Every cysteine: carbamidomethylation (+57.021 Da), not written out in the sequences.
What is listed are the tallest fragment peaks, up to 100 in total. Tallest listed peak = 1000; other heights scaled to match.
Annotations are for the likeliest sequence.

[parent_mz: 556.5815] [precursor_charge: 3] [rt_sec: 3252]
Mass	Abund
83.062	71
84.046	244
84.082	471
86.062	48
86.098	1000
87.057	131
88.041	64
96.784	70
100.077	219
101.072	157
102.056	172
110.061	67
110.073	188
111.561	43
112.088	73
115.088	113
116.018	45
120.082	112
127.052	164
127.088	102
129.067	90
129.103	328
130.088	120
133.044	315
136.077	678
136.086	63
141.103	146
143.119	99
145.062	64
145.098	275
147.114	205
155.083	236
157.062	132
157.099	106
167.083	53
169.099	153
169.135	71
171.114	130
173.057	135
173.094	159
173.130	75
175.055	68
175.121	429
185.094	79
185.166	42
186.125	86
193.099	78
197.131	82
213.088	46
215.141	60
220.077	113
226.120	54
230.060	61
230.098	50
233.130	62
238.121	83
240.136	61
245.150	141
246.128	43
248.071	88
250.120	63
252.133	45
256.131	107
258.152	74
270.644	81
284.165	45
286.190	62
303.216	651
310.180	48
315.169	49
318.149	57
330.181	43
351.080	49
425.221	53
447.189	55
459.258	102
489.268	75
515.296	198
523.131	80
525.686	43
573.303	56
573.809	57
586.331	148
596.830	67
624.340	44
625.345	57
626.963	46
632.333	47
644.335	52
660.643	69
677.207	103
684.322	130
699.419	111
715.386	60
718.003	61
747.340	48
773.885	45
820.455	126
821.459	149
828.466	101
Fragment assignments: 84.046 = Imm-E-18 | 84.082 = Imm-K-17 | 86.098 = Imm-L/I | 88.041 = Imm-D | 102.056 = Imm-E | 112.088 = Imm-R-17 | 133.044 = a(1) | 136.077 = Imm-Y | 175.121 = y(1) | 220.077 = a(2) | 230.060 = b(2)-18 | 248.071 = b(2) | 258.152 = y(4)^2 | 286.190 = y(2)-17 | 303.216 = y(2) | 318.149 = internal PGY | 447.189 = internal PGYE | 515.296 = y(4) | 523.131 = b(4) | 573.303 = y(10)^2 | 573.809 = y(10)^2 13C | 586.331 = y(5) | 677.207 = b(6) | 699.419 = y(6) | 828.466 = y(7)
Best hit: CSCDPGYELAPDKR (99%)
Mods: only the fixed ones; Elemental formula: C68H106N20O25S2; Theoretical neutral mass: 1666.7079 Da; Precursor error: +8.8 ppm; Bond coverage: 9 of 13; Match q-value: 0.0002; Species: Mus musculus; Observed mass: 1666.723 Da; Stretches of unproven order: C1-S2, C3-D4, P5-G6, P11-D12

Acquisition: Sampled organism(s): Mus musculus. The sample: strain: AML12; material: extracellular vesicles from hepatocyte conditioned medium; genotype: wild type; medium: serum-free medium; time: 48 h conditioning; extract: ultracentrifugation EV pellet. Digestion was done with trypsin. Spectra were acquired on Q Exactive.